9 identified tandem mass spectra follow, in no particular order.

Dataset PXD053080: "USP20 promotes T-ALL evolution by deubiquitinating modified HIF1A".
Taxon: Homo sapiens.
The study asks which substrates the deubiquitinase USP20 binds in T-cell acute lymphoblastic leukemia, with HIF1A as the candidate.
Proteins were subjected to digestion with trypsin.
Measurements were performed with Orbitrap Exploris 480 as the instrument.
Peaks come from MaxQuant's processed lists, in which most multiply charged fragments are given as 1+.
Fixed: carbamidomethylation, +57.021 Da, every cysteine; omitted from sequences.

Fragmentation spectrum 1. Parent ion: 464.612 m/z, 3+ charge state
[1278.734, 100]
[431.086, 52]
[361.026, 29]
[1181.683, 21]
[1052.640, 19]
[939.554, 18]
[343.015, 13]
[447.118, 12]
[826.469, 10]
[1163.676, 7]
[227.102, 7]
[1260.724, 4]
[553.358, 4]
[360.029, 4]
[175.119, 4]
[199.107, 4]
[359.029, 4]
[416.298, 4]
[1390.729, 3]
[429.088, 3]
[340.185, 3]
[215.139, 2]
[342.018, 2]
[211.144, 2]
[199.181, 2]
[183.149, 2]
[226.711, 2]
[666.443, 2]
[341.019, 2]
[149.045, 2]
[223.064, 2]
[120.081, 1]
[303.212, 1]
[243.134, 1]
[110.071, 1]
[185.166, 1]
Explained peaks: 175.119 y1 +R; 303.212 y2 +K; 416.298 y3 +L; 553.358 y4 +H; 666.443 y5 +I; 826.469 y6 +C; 939.554 y7 +L; 1052.640 y8 +I; 1181.683 y9 +E; 1278.734 y10 +P; 211.144 b2 +LP; 340.185 b3 +E; 1163.676 y9-H2O; 1260.724 y10-H2O; 183.149 a2; 199.107 internal PE-CO; 215.139 internal EI-CO; 227.102 internal PE; 243.134 internal EI; 110.071 imm. H
Top candidate: LPEILCIHLKR, probability 99%
Calculated monoisotopic mass: 1390.8119 Da; Share of listed intensity explained: 62%; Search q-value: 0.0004; From protein: Ubiquitin carboxyl-terminal hydrolase 20 (USP20, Q9Y2K6); Measured neutral mass: 1390.814 Da; Order not fixed by the main ion series: none

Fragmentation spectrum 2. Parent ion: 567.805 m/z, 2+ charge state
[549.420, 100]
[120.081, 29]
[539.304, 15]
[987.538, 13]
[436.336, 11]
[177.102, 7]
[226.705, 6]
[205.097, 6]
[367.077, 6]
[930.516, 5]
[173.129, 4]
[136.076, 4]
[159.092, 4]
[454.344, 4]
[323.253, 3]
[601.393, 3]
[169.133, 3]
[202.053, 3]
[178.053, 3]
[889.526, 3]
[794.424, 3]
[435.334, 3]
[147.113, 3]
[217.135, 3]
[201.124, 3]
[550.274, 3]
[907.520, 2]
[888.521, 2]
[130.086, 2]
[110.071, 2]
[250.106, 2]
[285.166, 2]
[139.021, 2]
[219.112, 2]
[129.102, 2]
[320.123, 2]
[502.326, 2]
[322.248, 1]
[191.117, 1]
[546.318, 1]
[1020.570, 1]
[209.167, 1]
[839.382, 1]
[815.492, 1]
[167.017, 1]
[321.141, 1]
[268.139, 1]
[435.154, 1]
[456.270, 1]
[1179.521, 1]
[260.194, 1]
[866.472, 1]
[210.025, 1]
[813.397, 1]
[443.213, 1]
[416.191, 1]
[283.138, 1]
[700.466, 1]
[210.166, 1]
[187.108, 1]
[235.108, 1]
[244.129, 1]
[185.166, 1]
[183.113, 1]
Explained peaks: 147.113 y1 +K; 260.194 y2 +I; 502.326 y4 +EI; 601.393 y5 +V; 700.466 y6 +V; 815.492 y7 +D; 930.516 y8 +D; 987.538 y9 +G; 205.097 b2 +FG; 320.123 b3 +D; 435.154 b4 +D; 129.102 y1-H2O; 130.086 y1-NH3; 177.102 a2; 443.213 internal DVVE; 120.081 imm. F
Top candidate: FGDDVVEIIK, probability 99%
Calculated monoisotopic mass: 1133.5968 Da; Share of listed intensity explained: 26%; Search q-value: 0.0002; From protein: Dedicator of cytokinesis protein 6 (DOCK6, Q96HP0); Measured neutral mass: 1133.595 Da; Order not fixed by the main ion series: E7-I8

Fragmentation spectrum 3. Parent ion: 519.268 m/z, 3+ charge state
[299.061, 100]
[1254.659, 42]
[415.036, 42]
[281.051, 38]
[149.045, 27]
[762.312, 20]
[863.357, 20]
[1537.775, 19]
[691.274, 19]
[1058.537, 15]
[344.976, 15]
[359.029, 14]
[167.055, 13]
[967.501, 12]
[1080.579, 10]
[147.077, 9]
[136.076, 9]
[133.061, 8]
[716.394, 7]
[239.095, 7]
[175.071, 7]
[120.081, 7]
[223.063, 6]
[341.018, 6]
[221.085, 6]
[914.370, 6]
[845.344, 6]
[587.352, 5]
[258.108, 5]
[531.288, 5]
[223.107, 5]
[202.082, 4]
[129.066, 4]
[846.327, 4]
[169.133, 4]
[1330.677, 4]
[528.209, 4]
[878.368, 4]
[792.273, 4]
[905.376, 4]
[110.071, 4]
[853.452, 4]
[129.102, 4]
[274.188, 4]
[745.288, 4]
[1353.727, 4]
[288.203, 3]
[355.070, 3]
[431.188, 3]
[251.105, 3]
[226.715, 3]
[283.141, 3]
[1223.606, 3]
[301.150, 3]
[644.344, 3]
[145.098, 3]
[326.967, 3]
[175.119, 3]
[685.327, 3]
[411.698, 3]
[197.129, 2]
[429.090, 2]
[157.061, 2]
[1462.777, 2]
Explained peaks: 175.119 y1 +R; 288.203 y2 +L; 587.352 y5 +GLE; 716.394 y6 +E; 853.452 y7 +H; 967.501 y9 +GG; 1080.579 y10 +I; 1330.677 y12 +SY; 685.327 b7-H2O; 411.698 b8-H2O++; 110.071 imm. H; 136.076 imm. Y
Top candidate: QPSYIGGHEGLELR, probability 90%
Calculated monoisotopic mass: 1554.7791 Da; Share of listed intensity explained: 11%; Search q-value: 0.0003; From protein: Chromodomain-helicase-DNA-binding protein 1 (CHD1, O14646); Measured neutral mass: 1554.782 Da; Order not fixed by the main ion series: Q1-P2, S3-Y4, G10-E12

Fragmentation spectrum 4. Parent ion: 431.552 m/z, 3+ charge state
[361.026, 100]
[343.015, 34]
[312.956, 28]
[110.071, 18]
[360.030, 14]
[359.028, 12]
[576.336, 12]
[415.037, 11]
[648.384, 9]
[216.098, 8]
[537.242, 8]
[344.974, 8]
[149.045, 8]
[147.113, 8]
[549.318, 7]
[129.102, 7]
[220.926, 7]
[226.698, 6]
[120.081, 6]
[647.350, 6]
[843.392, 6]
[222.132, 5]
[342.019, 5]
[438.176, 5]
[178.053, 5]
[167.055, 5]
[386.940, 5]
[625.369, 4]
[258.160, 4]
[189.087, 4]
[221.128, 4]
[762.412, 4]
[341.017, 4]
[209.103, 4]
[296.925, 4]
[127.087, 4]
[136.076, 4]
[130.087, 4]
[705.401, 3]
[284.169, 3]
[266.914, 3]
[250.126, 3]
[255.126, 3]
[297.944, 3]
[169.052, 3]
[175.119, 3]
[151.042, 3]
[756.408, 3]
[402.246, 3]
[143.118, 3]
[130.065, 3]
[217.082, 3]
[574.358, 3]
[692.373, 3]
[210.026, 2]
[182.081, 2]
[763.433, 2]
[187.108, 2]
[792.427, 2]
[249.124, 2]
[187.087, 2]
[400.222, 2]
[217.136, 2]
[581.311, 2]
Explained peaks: 147.113 y1 +K; 284.169 y2 +H; 625.369 y5 +EVL; 756.408 y6 +M; 209.103 b2 +AH; 438.176 b4 +ND; 537.242 b5 +V; 129.102 y1-H2O; 130.087 y1-NH3; 110.071 imm. H
Top candidate: AHNDVMEVLHK, probability 90%
Calculated monoisotopic mass: 1291.6343 Da; Share of listed intensity explained: 14%; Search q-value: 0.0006; From protein: Poly [ADP-ribose] polymerase tankyrase-1 (TNKS, O95271); Measured neutral mass: 1291.634 Da; Order not fixed by the main ion series: A1-H2, N3-D4, E7-L9

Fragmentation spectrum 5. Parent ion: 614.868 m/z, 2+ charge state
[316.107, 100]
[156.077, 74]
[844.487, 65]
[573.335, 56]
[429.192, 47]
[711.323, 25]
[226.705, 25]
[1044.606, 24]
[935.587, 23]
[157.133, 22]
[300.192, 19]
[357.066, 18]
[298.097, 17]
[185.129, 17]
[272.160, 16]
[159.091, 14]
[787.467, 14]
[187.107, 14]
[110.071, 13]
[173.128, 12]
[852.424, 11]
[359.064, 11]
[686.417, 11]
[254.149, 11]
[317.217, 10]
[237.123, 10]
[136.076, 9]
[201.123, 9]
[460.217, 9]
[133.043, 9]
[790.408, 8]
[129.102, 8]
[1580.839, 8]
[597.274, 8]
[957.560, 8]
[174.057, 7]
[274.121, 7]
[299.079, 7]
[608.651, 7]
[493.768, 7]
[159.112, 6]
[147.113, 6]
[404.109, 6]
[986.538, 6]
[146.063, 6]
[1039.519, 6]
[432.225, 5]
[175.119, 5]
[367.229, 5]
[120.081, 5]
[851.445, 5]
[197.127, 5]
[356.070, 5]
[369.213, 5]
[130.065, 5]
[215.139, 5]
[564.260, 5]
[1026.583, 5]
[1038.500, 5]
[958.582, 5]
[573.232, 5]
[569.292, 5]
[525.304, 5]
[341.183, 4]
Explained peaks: 175.119 y1 +R; 573.335 y5; 686.417 y6 +I; 787.467 y7 +T; 844.487 y8 +G; 1044.606 y10 +SL; 185.129 b2 +AL; 272.160 b3 +S; 1026.583 y10-H2O; 254.149 b3-H2O; 367.229 b4-H2O; 525.304 b6-H2O; 157.133 a2; 369.213 internal GTIP
Top candidate: ALSLGTIPSLTR, probability 99%
Calculated monoisotopic mass: 1227.7187 Da; Share of listed intensity explained: 28%; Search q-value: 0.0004; From protein: Transmembrane protein 201 (TMEM201, Q5SNT2); Measured neutral mass: 1227.721 Da; Order not fixed by the main ion series: A1-L2, P8-T11

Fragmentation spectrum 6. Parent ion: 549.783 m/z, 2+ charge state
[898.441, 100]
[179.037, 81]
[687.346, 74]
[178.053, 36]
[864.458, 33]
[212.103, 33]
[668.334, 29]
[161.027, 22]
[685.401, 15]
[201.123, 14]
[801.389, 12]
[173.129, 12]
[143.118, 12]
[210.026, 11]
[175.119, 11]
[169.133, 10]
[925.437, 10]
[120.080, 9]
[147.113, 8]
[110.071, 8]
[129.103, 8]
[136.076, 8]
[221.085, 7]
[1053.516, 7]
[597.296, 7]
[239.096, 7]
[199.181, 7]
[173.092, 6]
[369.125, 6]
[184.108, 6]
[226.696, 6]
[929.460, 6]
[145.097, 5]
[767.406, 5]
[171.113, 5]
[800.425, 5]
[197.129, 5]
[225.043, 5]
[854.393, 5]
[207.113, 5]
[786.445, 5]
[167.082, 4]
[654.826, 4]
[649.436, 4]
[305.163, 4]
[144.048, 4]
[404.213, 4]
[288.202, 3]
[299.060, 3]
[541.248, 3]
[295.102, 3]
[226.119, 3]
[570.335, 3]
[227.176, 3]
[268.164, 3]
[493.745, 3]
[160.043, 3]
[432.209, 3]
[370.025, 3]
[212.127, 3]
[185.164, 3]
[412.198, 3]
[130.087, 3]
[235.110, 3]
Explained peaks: 147.113 y1 +K; 404.213 y3 +QE; 687.346 y5 +PW; 801.389 y6 +N; 898.441 y7 +P; 201.123 b2 +LS; 129.103 y1-H2O; 130.087 y1-NH3; 173.129 a2; 412.198 internal PWQ
Top candidate: LSPNPWQEK, probability 98%
Calculated monoisotopic mass: 1097.5506 Da; Share of listed intensity explained: 32%; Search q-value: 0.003; From protein: E3 ubiquitin-protein ligase HERC2 (HERC2, O95714); Measured neutral mass: 1097.551 Da; Order not fixed by the main ion series: L1-S2, P5-W6, Q7-E8

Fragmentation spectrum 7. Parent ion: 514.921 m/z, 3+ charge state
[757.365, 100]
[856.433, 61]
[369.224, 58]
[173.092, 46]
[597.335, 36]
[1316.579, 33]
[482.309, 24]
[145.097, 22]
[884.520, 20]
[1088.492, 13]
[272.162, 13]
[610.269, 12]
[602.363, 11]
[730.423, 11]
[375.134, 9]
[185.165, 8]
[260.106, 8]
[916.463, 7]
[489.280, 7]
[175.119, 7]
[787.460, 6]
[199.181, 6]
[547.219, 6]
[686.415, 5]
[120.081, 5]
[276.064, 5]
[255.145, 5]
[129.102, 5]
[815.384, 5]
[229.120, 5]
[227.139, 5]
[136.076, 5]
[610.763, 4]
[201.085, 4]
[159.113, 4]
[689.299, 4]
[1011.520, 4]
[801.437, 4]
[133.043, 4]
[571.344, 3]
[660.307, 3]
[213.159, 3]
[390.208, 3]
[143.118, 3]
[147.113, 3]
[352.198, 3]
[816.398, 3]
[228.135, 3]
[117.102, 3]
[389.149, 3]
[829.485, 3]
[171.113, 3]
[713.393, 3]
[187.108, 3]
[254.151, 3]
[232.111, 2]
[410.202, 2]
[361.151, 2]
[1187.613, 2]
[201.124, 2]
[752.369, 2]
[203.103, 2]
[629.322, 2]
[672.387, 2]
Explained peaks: 175.119 y1 +R; 232.111 y3++ +CQ; 689.299 y5 +PE; 1088.492 y9; 610.269 y10++ +M; 1316.579 y11 +P; 199.181 a2; 133.043 imm. C(cam)
Top candidate: ILPMAGRDPECQR, probability 90%
Calculated monoisotopic mass: 1541.7443 Da; Share of listed intensity explained: 12%; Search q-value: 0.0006; From protein: RNA polymerase-associated protein LEO1 (LEO1, Q8WVC0); Measured neutral mass: 1541.741 Da; Order not fixed by the main ion series: A5-D8, P9-E10, C11-Q12

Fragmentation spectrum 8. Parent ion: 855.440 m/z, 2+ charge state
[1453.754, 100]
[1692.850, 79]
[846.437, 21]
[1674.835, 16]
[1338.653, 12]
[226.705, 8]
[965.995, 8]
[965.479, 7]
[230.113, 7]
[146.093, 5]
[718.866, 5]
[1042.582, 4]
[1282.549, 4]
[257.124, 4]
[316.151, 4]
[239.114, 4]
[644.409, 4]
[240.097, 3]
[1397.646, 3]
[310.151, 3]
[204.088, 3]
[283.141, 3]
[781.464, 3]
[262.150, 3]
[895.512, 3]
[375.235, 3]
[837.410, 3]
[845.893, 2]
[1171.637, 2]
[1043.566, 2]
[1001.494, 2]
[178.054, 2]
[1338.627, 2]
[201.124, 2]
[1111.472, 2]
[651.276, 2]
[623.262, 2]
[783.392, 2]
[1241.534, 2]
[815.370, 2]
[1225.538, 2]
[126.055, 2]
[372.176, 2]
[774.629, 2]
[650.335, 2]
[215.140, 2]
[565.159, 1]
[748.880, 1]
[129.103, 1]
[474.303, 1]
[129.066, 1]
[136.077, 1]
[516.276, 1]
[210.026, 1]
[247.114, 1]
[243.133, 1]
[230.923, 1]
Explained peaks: 262.150 y2 +SR; 375.235 y3 +L; 474.303 y4 +V; 644.409 y6 +GL; 781.464 y7 +H; 895.512 y8 +N; 1042.582 y9 +F; 1171.637 y10 +E; 650.335 y11++ +Q; 1453.754 y13 +PG; 257.124 b2 +QQ; 815.370 b7; 718.866 y13-NH3++; 239.114 b2-H2O; 240.097 b2-NH3; 651.276 b6-NH3; 846.437 parent-H2O++; 201.124 internal LS; 283.141 internal QPG
Top candidate: QQPGQEFNHGLVLSR, probability 99%
Calculated monoisotopic mass: 1708.8645 Da; Share of listed intensity explained: 45%; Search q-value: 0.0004; From protein: Neuralized-like protein 4 (NEURL4, Q96JN8); Measured neutral mass: 1708.865 Da; Order not fixed by the main ion series: P3-G4, G10-L11, S14-R15

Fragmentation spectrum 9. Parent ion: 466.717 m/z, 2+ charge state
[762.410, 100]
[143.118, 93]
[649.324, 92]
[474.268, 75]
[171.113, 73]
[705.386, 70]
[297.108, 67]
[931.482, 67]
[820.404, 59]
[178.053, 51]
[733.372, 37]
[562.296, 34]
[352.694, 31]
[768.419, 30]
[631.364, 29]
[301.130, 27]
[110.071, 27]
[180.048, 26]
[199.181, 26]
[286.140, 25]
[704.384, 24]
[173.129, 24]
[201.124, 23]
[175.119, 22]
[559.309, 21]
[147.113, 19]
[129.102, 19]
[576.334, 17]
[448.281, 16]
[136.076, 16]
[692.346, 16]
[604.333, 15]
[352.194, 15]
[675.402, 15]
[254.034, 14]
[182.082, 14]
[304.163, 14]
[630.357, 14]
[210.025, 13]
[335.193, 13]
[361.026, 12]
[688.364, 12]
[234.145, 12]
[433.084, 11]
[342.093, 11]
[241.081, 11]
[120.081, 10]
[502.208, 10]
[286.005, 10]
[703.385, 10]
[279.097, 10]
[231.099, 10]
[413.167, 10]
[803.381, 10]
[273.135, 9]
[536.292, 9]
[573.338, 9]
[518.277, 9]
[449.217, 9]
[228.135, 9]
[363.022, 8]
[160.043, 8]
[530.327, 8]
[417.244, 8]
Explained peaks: 175.119 y1 +R; 304.163 y2 +E; 417.244 y3 +I; 474.268 y4 +G; 573.338 y5 +V; 688.364 y6 +D; 342.093 b3-H2O
Top candidate: EDDVGIER, probability 90%
Calculated monoisotopic mass: 931.4247 Da; Share of listed intensity explained: 9%; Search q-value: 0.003; From protein: Zinc finger CCCH domain-containing protein 13 (ZC3H13, Q5T200); Measured neutral mass: 931.419 Da; Order not fixed by the main ion series: E1-D2